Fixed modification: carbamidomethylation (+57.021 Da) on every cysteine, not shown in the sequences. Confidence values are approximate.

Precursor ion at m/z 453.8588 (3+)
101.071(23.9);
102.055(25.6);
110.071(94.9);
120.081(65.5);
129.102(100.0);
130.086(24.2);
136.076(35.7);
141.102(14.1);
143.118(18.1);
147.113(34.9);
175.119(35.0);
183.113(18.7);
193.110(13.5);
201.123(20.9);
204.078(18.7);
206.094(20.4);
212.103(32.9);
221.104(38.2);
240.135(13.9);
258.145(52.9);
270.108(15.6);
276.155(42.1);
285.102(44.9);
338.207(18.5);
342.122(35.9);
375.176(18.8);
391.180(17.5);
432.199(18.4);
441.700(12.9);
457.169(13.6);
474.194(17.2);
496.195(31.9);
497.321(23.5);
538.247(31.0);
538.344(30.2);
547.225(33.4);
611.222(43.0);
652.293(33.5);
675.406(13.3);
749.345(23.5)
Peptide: HM[Oxidation]GPGDPNFDEK
How sure: high
Mods: oxidation on M2
Chemical formula: C57H82N16O21S
Monoisotopic mass: 1358.5561 Da
Mass error: -1.1 ppm
Intensity explained: 72%
Observed mass: 1358.555 Da
Peptide ends: one end was not made by the enzyme
Order not shown by the fragments: H1-M2, P4-G5
Fragment ions:
ion	m/z
y1-18	129.10
imm H	110.07
imm F	120.08
y2-18	258.15
b2	285.10
b6	611.22
y2	276.16
b2-64	221.10
b3	342.12
y1	147.11
y5	652.29
b6-64	547.23
internal PN	212.10
b5	496.20
y4	538.25
imm E	102.06
y1-17	130.09
y6	749.35
y6^2	375.18
b5-64	432.20
y3	391.18
internal DPNF	474.19
internal PGD	270.11

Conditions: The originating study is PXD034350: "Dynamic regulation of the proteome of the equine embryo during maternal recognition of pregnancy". The sample material stems from Equus caballus. Conditions of this sample: material: embryo (conceptus). Protease used: trypsin. Note that the data were acquired on Q Exactive HF with HCD fragmentation.